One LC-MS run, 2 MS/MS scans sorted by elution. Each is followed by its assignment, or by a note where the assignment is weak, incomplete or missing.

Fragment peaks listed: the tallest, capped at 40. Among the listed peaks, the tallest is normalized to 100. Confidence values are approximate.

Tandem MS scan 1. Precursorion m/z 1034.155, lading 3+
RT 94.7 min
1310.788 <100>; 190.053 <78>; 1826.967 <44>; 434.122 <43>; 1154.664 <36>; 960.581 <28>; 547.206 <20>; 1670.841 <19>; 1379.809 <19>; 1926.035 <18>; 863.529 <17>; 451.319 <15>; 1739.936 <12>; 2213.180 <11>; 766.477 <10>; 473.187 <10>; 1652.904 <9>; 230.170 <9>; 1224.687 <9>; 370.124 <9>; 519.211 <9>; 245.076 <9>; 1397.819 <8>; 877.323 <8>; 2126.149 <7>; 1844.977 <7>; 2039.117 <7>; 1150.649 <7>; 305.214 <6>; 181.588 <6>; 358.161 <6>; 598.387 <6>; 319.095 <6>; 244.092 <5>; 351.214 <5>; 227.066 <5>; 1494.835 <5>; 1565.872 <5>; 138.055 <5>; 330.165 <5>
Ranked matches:
#1 [+42.0106]-M[+15.9949]EDIDQSSLVSSSADS[+79.9663]PPRPPPAFK[+304.2071] (0.95)
Fragment matches: y1+ at 451.319 | y2+ at 598.387 | y4+ at 766.477 | y5+ at 863.529 | y6+ at 960.581 | y9+ at 1310.788 | b1+ at 190.053 | b2+ at 319.095 | b3+ at 434.122 | b4+ at 547.206 | b7+ at 877.323 | y10-H3PO4+ at 1379.809 | y11-H3PO4+ at 1494.835 | y12-H3PO4+ at 1565.872 | y13-H3PO4+ at 1652.904 | y14-H3PO4+ at 1739.936 | y15-H3PO4+ at 1826.967 | y16-H3PO4+ at 1926.035 | y17-H3PO4+ at 2039.117 | y18-H3PO4+ at 2126.149 | y19-H3PO4+ at 2213.180 | b3-CH4SO+ at 370.124 | a4+ at 519.211 | internal-ED-H2O at 227.066 | internal-DQ at 244.092 | internal-ED at 245.076 | internal-PPR at 351.214 | internal-EDI at 358.161 | internal-EDID at 473.187 | tag ion at 305.214

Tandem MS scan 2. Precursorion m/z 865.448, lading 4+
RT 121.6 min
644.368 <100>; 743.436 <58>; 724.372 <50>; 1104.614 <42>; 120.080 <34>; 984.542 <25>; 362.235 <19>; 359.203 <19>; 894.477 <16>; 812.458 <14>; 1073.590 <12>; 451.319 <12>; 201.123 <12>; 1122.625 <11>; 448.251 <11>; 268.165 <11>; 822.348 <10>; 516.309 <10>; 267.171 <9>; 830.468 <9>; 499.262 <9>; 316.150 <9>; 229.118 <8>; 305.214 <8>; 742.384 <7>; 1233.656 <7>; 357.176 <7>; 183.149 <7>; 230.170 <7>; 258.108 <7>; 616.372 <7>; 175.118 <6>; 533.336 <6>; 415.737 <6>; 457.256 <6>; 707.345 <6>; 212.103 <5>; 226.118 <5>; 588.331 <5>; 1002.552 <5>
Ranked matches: unidentified

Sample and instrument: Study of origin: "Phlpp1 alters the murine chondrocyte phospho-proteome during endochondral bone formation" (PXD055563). Taxonomy: Mus musculus. Sample conditions: material: chondrocytes; extract: phosphopeptide enriched (Fe-NTA); fraction: 02. The enzyme used for digestion was trypsin. Spectra were acquired on Orbitrap Fusion Lumos.